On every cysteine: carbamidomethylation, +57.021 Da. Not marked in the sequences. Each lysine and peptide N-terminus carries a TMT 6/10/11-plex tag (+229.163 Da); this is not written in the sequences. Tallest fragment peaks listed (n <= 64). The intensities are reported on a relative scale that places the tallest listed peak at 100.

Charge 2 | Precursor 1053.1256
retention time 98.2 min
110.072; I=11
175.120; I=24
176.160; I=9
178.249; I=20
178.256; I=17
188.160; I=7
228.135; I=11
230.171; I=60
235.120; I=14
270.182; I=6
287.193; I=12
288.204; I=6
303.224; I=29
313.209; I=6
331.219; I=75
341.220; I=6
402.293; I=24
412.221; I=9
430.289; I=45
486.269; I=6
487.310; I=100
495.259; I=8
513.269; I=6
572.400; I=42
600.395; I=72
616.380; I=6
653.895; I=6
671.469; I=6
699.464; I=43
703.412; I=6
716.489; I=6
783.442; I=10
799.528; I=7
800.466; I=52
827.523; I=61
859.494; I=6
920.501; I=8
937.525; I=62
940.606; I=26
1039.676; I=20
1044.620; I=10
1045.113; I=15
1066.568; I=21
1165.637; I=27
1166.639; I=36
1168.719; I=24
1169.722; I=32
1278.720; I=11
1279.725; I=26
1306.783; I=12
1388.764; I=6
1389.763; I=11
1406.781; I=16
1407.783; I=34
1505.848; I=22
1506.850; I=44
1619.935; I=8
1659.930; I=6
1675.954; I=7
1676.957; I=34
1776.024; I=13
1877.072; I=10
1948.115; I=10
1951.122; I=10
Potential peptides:
#1 TVGIVQIVEHPSLNTIR (99%)
Molecular formula: C91[13C]4H162N25[15N]O27
Theoretical neutral mass: 2104.2207 Da
Intensity explained: 77%
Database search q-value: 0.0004
Protein match: ABC transporter substrate-binding protein (Dhaf_4553, B8FWQ6)
Residues: 35-51
Organism: Desulfitobacterium hafniense
What each peak is: 487.310 [b3+], 331.219 [b1+], 600.395 [b4+], 937.525 [y8+], 827.523 [b6+], 230.171 [cleaved tag], 800.466 [y7+], 430.289 [b2+], 699.464 [b5+], 572.400 [a4+], 1166.639 [y10+ 13C], 1169.722 [b9+ 13C], 303.224 [a1+], 1165.637 [y10+], 940.606 [b7+], 402.293 [a2+], 175.120 [y1+], 1168.719 [b9+], 1505.848 [y13+], 1066.568 [y9+], 1039.676 [b8+], 1406.781 [y12+], 235.120 [int. HP], 228.135 [int. VQ], 1278.720 [y11+], 110.072 [imm H], 1389.763 [y12-NH3+], 783.442 [y7-NH3+], 412.221 [int. PSLN], 920.501 [y8-NH3+], 799.528 [a6+], 1675.954 [y15+], 288.204 [y2+], 486.269 [y4-NH3+], 671.469 [a5+], 270.182 [int. VGI], 616.380 [y5+], 513.269 [int. PSLNT], 1388.764 [y12-H2O+], 703.412 [y6+], 341.220 [int. IVQ]

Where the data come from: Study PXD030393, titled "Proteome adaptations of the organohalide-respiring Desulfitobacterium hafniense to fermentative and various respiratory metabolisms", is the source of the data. The biological material was derived from Desulfitobacterium hafniense DCB-2. Conditions of this sample: strain: DCB-2; material: cells; extract: OFF-Gel peptide fraction; fraction: 09. Protein cleavage by trypsin. Peptides were fragmented with HCD and the spectra were recorded on Orbitrap Fusion Lumos.